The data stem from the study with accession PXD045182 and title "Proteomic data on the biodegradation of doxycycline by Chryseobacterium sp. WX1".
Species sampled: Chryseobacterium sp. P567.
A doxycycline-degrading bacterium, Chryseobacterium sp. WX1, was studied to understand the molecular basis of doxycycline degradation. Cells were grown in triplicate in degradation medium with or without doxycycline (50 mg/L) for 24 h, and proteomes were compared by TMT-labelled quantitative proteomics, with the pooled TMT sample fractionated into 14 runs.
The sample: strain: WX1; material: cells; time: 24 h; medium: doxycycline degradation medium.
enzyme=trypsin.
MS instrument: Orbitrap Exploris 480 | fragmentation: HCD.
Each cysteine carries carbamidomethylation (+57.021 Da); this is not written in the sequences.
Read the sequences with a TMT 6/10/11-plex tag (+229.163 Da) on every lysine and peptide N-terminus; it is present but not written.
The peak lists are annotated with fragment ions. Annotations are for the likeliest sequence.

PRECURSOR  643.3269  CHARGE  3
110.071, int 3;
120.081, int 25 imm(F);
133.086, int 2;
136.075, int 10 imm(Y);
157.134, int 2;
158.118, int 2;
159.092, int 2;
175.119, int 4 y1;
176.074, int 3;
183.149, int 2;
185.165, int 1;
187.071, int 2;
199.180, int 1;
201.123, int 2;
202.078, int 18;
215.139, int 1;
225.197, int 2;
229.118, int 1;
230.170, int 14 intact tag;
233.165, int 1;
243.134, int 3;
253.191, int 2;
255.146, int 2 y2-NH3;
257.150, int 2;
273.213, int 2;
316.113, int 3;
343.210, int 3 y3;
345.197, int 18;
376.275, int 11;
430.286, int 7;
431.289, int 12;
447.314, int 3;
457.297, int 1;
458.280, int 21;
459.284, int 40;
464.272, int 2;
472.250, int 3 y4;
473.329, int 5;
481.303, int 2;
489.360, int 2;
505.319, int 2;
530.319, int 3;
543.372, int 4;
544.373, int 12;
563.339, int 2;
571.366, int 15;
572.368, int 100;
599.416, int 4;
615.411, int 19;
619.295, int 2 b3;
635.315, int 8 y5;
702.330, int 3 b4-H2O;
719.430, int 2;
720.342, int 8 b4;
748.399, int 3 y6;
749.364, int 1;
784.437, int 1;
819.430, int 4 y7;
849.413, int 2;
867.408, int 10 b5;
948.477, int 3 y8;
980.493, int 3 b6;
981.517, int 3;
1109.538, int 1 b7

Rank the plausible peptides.
EMETFLEAIYEAPR
Confidence: confident

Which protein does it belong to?
Glycerol-3-phosphate dehydrogenase (EG352_19510, A0A1Z3W8C4, Chryseobacterium indologenes), residues 239 to 252; the same sequence is also encoded elsewhere (other genes: 5).

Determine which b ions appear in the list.
b3, b4, b5, b6 and b7.